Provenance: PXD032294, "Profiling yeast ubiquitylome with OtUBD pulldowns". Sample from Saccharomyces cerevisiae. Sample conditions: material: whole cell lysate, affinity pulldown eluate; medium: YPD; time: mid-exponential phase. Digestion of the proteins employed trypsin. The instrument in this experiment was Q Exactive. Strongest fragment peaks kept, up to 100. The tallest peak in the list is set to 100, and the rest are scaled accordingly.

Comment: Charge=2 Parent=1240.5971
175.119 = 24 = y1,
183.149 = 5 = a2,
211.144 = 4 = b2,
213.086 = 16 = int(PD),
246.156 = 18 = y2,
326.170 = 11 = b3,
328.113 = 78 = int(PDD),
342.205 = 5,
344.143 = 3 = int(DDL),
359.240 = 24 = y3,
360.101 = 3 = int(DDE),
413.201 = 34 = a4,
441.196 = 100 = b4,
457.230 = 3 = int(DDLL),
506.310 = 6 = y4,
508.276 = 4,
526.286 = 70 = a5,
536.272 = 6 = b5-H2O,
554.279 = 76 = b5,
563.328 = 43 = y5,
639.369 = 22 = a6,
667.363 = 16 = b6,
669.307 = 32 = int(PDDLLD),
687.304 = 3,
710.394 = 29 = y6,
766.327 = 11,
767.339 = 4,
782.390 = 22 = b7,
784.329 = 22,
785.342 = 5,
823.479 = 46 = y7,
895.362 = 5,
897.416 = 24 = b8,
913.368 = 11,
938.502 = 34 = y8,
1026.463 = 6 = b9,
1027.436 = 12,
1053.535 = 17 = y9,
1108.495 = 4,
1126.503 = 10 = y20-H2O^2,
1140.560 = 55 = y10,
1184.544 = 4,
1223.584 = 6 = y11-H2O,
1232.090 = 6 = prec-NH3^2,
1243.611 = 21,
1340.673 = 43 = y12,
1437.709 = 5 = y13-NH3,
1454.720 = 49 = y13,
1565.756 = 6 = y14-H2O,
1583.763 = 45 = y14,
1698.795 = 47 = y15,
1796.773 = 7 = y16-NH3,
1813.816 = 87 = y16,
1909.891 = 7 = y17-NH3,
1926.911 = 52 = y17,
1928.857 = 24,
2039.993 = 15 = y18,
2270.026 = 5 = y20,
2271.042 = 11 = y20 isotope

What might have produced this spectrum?
IPDDLLDDENVTSDDLFGFLAR, near certain

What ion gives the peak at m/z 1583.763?
It is y14 at m/z 1583.763: the last 14 residues (ENVTSDDLFGFLAR), charge 1+.

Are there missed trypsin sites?
Count: 0.